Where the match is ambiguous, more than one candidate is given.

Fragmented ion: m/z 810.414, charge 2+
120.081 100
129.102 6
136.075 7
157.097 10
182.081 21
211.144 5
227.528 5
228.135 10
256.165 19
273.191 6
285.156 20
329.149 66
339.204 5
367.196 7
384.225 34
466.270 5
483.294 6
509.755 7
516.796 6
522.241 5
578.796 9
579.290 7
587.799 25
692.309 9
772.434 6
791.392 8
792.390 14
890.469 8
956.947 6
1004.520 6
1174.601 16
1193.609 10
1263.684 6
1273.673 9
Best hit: VGVQVAAQHNTSVFY - 0.99
PTMs: none | Formula: C73H110N20O22 | Theoretical neutral mass: 1618.8104 Da | Backbone bonds with an ion: 8 of 14 | Source protein: Nascent polypeptide-associated complex subunit beta-1 (EGD1, Q02642) | Location: 77-91 | Specificity: one end was not made by the enzyme | Order not shown by the fragments: V1-G2, A6-H9, T11-V13
Fragment assignments: imm. F at 120.081, a2 at 129.102, imm. Y at 136.075, b2 at 157.097, y1 at 182.081, internal VQ at 228.135, b3 at 256.165, internal GVQ at 285.156, y2 at 329.149, b4-NH3 at 367.196, b4 at 384.225, b5-NH3 at 466.270, b5 at 483.294, b12-H2O++ at 587.799, b9 at 890.469, b10 at 1004.520, b12-H2O at 1174.601, b13-H2O at 1273.673

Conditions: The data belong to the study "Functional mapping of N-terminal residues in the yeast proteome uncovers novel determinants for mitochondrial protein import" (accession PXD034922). The sample was obtained from Saccharomyces cerevisiae. Experimental condition: strain: BY4741; material: cells; genotype: ARD1-protein A tagged; treatment: bait Ard1p (NatA); extract: IgG affinity purification of translating ribosomes (sel-TRAP). The digesting enzyme was trypsin. Mass spectrometer Q Exactive, fragmentation HCD.